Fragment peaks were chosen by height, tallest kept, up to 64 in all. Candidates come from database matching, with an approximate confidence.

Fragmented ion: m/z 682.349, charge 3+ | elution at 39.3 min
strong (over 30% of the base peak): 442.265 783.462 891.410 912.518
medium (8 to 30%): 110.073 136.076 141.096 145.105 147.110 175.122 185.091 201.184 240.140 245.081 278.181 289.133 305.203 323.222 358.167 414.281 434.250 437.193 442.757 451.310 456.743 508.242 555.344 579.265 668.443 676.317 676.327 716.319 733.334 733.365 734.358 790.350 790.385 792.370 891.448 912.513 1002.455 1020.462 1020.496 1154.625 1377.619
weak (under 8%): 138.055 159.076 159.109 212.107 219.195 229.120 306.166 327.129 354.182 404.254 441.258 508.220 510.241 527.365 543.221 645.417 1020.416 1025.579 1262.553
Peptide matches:
* (itraq8)-HILDEIETGGPAAMMR, probability 0.99
Modifications: an iTRAQ 8-plex tag on the N-terminus; Molecular formula: C80[13C]7H145N24[15N]O27S2; Calculated monoisotopic mass: 2044.0388 Da; Bond coverage: 14 of 15; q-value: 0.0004; Source protein: Ankyrin repeat domain-containing protein 2B (DS421_19g635340, A0A6B9V2M1); Measured neutral mass: 2044.025 Da; Order taken from the database: none
Matched peaks: immonium H at 110.073; internal TG at 159.076; y1 at 175.122; internal LD at 229.120; b2++ at 278.181; y2-NH3 at 289.133; a1 at 414.281; y3 at 437.193; b1 at 442.265; y4 at 508.242; a2 at 527.365; y5 at 579.265; b3 at 668.443; y6 at 676.327; y7-NH3 at 716.319; y7 at 733.334; b4 at 783.462; y8 at 790.385; y9 at 891.410; b5 at 912.513; y10-H2O at 1002.455; y10 at 1020.462; b6 at 1025.579; b7 at 1154.625; y13 at 1377.619

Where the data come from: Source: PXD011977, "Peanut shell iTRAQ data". The origin of the sample is Arachis hypogaea. The sample: run type: fraction series; material: shell; extract: high-pH reversed-phase peptide fraction; itraq channels: mixed treatment conditions. The protease used was trypsin. Which instrument? TripleTOF 5600.